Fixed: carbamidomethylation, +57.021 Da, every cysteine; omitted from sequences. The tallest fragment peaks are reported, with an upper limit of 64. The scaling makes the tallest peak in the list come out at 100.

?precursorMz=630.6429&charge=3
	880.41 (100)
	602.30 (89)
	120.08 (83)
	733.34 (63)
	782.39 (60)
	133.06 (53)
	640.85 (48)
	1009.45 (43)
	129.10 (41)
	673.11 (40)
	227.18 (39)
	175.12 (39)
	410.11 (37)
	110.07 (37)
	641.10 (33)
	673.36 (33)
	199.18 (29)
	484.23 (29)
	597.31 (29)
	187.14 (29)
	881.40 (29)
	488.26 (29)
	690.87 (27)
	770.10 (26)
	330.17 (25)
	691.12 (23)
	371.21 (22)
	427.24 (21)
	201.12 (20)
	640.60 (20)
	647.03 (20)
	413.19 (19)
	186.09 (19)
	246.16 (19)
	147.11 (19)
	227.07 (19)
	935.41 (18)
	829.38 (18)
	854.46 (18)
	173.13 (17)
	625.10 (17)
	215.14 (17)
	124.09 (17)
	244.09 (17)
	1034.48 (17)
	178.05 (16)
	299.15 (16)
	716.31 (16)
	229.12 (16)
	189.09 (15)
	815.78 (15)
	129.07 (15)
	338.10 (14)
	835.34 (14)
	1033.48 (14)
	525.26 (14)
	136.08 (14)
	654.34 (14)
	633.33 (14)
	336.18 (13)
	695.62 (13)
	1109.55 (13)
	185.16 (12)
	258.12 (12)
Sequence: FQHAIGQVEFMNNQAR, 99%
Elemental formula: C82H124N26O24S
Error: +3.5 ppm
Intensity explained: 39%
Cleavages seen: 12 of 15
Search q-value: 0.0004
Organism: Phaffia rhodozyma
Order not shown by the fragments: F1-H3, N13-Q14
Fragment matches: 175.12: y1 +R; 246.16: y2 +A; 488.26: y4 +NQ; 602.30: y5 +N; 733.34: y6 +M; 880.41: y7 +F; 1009.45: y8 +E; 413.19: b3 +FQH; 484.23: b4 +A; 597.31: b5 +I; 654.34: b6 +G; 782.39: b7 +Q; 716.31: y6-NH3; 258.12: b2-H2O; 110.07: H immonium; 120.08: F immonium

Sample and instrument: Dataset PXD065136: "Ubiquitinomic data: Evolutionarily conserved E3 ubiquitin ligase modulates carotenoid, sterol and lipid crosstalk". Sample from Phaffia rhodozyma. Experimental condition: strain: CBS 6938; material: cells; time: 12 h culture; extract: K-ε-GG ubiquitin remnant peptide enrichment. The digest was prepared with trypsin. Spectra were acquired by HCD fragmentation; the instrument was Q Exactive HF-X.